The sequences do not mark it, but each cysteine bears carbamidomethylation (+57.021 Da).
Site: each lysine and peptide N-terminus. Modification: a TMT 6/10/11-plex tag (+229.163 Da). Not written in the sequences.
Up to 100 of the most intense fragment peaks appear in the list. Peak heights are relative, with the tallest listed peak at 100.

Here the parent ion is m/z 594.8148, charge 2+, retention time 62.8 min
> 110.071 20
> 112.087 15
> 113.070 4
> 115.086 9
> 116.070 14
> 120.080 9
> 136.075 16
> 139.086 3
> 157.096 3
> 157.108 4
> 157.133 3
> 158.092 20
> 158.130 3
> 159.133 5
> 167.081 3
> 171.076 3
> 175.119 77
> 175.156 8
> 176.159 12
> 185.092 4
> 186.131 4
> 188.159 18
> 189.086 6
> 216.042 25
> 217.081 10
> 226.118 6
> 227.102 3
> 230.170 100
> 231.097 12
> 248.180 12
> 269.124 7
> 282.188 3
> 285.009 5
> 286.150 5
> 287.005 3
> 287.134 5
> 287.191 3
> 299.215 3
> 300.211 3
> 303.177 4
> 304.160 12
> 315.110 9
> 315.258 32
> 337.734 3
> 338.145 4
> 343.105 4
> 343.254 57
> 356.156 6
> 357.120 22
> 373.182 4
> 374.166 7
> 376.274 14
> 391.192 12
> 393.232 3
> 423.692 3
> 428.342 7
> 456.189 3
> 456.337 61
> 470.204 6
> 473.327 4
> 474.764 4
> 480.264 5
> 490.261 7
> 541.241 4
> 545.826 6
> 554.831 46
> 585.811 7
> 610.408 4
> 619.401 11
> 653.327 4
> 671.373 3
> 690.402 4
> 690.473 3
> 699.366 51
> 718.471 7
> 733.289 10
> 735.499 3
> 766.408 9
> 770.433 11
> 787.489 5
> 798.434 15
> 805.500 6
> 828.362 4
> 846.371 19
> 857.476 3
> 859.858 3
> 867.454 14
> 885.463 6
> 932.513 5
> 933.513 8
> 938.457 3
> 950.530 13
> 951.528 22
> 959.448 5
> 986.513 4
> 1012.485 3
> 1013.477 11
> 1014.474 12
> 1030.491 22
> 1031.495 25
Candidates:
#1 LIY(+79.97)VSER (99%)
Chemical formula: C48[13C]4H87N11[15N]O17P
Calculated mass: 1187.6154 Da
Error: -0.3 ppm
Bonds covered: 6 of 6
Protein match: Hyccin (HYCC1, Q9BYI3)
Residues: 491-497
Taxon: Homo sapiens
Neutral mass: 1187.615 Da
Order not fixed by the main ion series: none
Annotation:
ion	m/z
R-NH3 immonium	112.087
Y immonium	136.075
y1-H2O	157.108
y1-NH3	158.092
y1	175.119
Y(ph) immonium	216.042
tag ion	230.170
y2-H2O	286.150
y2-NH3	287.134
y2	304.160
a1	315.258
b1	343.254
y3-H2O	373.182
y3-NH3	374.166
y3	391.192
y6++	423.692
a2	428.342
internal IY(+79.97)V	456.189
b2	456.337
y4	490.261
precursor-H3PO4++	545.826
precursor-H2O++	585.811
a3	671.373
b3	699.366
y5	733.289
b4	798.434
y6-H2O	828.362
y6	846.371
a5	857.476
b5-H2O	867.454
b5	885.463

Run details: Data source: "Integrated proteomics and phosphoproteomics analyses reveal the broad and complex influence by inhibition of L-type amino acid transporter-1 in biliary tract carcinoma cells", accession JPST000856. Species sampled: Homo sapiens. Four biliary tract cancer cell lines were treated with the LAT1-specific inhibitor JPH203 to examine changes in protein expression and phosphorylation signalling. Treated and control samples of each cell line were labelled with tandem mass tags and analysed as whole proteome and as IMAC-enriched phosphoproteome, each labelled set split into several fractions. Recorded for this sample: strain: KKU-213; material: biliary tract cancer cells; extract: IMAC phosphopeptide enrichment. Proteins were subjected to digestion with trypsin. Which instrument? Q Exactive.